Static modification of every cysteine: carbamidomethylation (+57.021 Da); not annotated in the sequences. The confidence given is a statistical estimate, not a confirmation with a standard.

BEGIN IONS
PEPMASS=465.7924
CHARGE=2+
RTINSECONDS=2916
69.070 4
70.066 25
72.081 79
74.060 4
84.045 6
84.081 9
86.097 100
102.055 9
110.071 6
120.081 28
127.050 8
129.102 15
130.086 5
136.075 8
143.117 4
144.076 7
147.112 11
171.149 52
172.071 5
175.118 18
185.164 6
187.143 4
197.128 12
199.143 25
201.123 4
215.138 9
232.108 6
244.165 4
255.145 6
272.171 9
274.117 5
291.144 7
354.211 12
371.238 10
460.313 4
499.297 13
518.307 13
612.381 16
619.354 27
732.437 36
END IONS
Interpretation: VVITFPVR
How sure: high, 98%
Not ruled out: nothing close
Precursor mass error: +0.4 ppm
Protein match: Potassium channel domain-containing protein (PHATRDRAFT_46302, B7G0S1)
Protein positions: 82-89
Observed mass: 929.570 Da
Fragment annotation: imm(P) at 70.066, imm(V) at 72.081, imm(T) at 74.060, imm(L/I) at 86.097, imm(F) at 120.081, a_2 at 171.149, y_1 at 175.118, IT-CO internal at 187.143, PV internal at 197.128, b_2 at 199.143, IT internal at 215.138, y_3-NH3 at 354.211, y_3 at 371.238, y_4 at 518.307, y_5 at 619.354, y_6 at 732.437

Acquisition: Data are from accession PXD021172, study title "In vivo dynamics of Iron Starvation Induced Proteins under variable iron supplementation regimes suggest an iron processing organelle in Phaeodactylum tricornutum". The material is from Phaeodactylum tricornutum. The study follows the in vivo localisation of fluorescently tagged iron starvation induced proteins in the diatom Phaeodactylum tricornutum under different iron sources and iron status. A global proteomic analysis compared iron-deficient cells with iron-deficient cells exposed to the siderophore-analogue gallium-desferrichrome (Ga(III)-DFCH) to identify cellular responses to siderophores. Sample details: material: cells. Cleaved with trypsin. MS/MS acquired on Q Exactive Plus.